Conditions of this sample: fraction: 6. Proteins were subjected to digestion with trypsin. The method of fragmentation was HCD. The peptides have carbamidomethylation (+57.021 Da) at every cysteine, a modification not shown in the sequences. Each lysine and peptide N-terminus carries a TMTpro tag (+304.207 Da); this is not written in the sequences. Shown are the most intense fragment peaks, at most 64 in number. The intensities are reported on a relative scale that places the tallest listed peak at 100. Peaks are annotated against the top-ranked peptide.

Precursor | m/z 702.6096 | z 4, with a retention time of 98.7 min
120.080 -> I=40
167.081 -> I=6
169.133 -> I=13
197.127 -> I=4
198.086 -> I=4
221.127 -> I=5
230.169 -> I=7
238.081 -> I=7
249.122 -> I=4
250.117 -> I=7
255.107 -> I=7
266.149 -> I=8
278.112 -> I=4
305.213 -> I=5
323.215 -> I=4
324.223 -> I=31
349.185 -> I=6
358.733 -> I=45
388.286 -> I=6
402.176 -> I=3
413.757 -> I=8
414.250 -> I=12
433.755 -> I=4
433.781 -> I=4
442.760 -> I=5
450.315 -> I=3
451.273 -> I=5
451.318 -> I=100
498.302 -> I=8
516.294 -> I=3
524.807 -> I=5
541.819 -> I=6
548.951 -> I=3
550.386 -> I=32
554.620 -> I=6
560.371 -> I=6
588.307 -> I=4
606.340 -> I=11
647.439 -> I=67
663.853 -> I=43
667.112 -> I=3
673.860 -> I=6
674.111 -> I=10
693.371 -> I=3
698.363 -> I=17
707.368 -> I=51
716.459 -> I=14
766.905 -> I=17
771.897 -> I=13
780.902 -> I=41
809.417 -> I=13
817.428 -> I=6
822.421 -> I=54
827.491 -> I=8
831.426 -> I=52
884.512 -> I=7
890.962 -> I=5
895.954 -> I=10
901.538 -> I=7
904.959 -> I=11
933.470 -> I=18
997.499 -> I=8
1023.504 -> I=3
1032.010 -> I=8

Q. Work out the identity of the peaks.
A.
451.318: y1
550.386: y2
647.439: y3
324.223: y3^2
433.781: b2^2
498.302: b3^2
541.819: b4^2
606.340: b5^2
663.853: b6^2
707.368: b7^2
780.902: b8^2
831.426: b9^2
904.959: b10^2
933.470: b11^2
997.499: b12^2
716.459: y4-H3PO4
358.733: y4-H3PO4^2
901.538: y6-H3PO4
451.273: y6-H3PO4^2
524.807: y7-H3PO4^2
771.897: b8-H2O^2
822.421: b9-H2O^2
895.954: b10-H2O^2
1032.010: b13-H3PO4^2
169.133: int PV-CO
197.127: int PV
221.127: int FT-CO
249.122: int FT
120.080: immonium F
305.213: tag ion

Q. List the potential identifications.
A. KEESEDSFTFGQS(ph)PVK - 99%

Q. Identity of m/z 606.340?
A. Assignment for m/z 606.340: b5^2, i.e. the first 5 residues (KEESE), charge 2+.

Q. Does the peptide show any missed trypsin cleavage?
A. Number missed: 1, directly after K1.

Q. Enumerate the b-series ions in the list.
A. b2, b3, b4, b5, b6, b7, b8, b9, b10, b11 and b12.

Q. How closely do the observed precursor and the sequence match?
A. Against the calculated m/z of 702.6135, the error is -5.5 ppm.